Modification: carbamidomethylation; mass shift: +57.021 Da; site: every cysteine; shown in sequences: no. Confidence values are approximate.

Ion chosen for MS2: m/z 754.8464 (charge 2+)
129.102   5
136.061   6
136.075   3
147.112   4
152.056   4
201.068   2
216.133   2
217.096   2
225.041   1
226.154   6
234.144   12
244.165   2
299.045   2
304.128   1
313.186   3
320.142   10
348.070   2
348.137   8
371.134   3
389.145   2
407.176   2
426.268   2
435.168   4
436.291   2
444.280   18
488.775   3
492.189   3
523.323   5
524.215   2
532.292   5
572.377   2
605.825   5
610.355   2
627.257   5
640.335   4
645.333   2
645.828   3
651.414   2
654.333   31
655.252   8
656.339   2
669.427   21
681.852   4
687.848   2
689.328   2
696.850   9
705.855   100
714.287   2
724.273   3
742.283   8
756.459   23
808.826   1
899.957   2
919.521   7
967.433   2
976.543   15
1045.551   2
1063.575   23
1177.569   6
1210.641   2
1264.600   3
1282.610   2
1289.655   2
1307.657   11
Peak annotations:
y(1) +K: 147.112
y(2) +S: 234.144
y(4) +PI: 444.280
y(5) +K: 572.377
y(6) +P: 669.427
y(7) +S: 756.459
y(8) +Y: 919.521
y(9) +G: 976.543
y(9)^2+: 488.775
y(10) +S: 1063.575
y(10)^2+: 532.292
y(11) +F: 1210.641
y(11)^2+: 605.825
y(12)^2+ +S(ph): 689.328
b(2) +MS(ph): 299.045
y(1)-H2O: 129.102
y(2)-H2O: 216.133
y(4)-H2O: 426.268
y(6)-H2O: 651.414
y(12)-H3PO4^2+: 640.335
b(2)-H3PO4: 201.068
b(3)-H3PO4: 348.137
b(4)-H3PO4: 435.168
b(5)-H3PO4: 492.189
b(6)-H3PO4: 655.252
b(7)-H3PO4: 742.283
b(9)-H3PO4: 967.433
b(11)-H3PO4: 1177.569
b(12)-H3PO4: 1264.600
prec-H3PO4^2+: 705.855
int(PK): 226.154
int(SPK): 313.186
int(PKPI): 436.291
int(PKPIS): 523.323
Y immonium: 136.075
Peptide call: MS(ph)FSGYSPKPISK [very high]
PTMs: phosphorylation on S2
Molecular formula: C65H102N15O22PS
Calculated monoisotopic mass: 1507.6782 Da
Precursor error: +0.0 ppm
Explained intensity: 73%
Cleavages seen: 11 of 12
Observed mass: 1507.678 Da

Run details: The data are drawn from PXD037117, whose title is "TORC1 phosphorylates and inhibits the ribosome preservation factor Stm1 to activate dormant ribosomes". Species in the dataset: Saccharomyces cerevisiae and Homo sapiens. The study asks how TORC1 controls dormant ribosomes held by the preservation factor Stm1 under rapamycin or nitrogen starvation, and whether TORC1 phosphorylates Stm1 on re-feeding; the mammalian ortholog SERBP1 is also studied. Experimental condition: extract: phosphopeptides (Fe(III)-IMAC enrichment). The experiment used Orbitrap Fusion Lumos as its mass spectrometer.